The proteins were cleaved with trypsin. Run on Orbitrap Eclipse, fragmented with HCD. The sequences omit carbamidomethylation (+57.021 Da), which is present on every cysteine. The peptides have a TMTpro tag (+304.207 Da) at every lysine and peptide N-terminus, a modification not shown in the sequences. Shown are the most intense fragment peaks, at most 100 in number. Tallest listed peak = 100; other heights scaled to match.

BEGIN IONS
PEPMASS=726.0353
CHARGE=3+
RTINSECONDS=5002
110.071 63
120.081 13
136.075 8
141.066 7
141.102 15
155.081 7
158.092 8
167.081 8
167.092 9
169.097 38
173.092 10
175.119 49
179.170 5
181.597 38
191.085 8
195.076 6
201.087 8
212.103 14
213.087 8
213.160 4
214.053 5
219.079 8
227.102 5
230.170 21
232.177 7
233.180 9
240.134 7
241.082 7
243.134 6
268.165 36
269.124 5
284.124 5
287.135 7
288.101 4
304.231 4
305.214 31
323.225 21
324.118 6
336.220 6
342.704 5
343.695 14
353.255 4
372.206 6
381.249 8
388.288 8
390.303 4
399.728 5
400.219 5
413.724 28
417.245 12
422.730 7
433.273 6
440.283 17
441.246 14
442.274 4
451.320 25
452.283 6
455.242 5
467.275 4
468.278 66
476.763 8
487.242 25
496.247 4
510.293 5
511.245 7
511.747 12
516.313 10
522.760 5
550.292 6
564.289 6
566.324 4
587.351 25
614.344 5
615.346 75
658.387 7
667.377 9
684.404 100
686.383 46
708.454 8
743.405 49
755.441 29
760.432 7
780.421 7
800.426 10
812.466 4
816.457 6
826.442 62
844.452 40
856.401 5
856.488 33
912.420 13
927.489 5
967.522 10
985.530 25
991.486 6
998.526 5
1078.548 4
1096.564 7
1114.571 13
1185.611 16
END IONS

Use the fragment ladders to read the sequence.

Precursor (3+) at m/z 726.0353: neutral mass 2175.084 Da.

y fragments, read from the C-terminus, starting with one water and one proton (19.018):
y1 175.119: +156.101 = R
y3 417.245: +242.126 = a gap, perhaps E + L/I
y4 516.313: +99.068 = V
y5 587.351: +71.038 = A
y6 684.404: +97.053 = P
y7 755.441: +71.037 = A
y8 856.488: +101.047 = T
y9 985.530: +129.042 = E
y10 1114.571: +129.041 = E
y11 1185.611: +71.040 = A
Remainder from the last y ion to MH+: 990.48 = a gap, not read here

In the b series, reading runs from the N-terminus and begins at a proton (1.007):
b1 468.278: +467.271 = Y with the terminal +304.21
b2 615.346: +147.068 = F
b3 686.383: +71.037 = A
b4 743.405: +57.022 = G
b5 844.452: +101.047 = T
b6 991.486: +147.034 = M(+15.99)

That gives YFAGTM(+15.99)AEETAPAV{242.126}R; these steps do not settle the rest.

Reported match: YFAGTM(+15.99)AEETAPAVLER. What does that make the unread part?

242.126: LE, 242.127 by calculation
The peptide's calculated mass is 2175.084 Da.

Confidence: 99%
Fragment ions: 120.081 -> imm(F), 136.075 -> imm(Y), 141.102 -> AP-CO internal, 155.081 -> TA-H2O internal, 158.092 -> y1-NH3, 169.097 -> AP internal, 173.092 -> TA internal, 175.119 -> y1, 191.085 -> M(+15.99)A-CO internal, 201.087 -> AE internal, 213.160 -> VL internal, 219.079 -> M(+15.99)A internal, 240.134 -> APA internal, 243.134 -> LE internal, 268.165 -> PAV internal, 287.135 -> y2-NH3, 305.214 -> cleaved tag, 342.704 -> y6++, 381.249 -> PAVL internal, 400.219 -> y3-NH3, 417.245 -> y3, 440.283 -> a1, 468.278 -> b1, 510.293 -> PAVLE internal, 516.313 -> y4, 587.351 -> y5, 615.346 -> b2, 658.387 -> a3, 667.377 -> y6-NH3, 684.404 -> y6, 686.383 -> b3, 743.405 -> b4, 755.441 -> y7, 816.457 -> a5, 826.442 -> b5-H2O, 844.452 -> b5, 856.488 -> y8, 927.489 -> b6-CH4SO, 967.522 -> y9-H2O, 985.530 -> y9, 991.486 -> b6, 998.526 -> b7-CH4SO, 1096.564 -> y10-H2O, 1114.571 -> y10, 1185.611 -> y11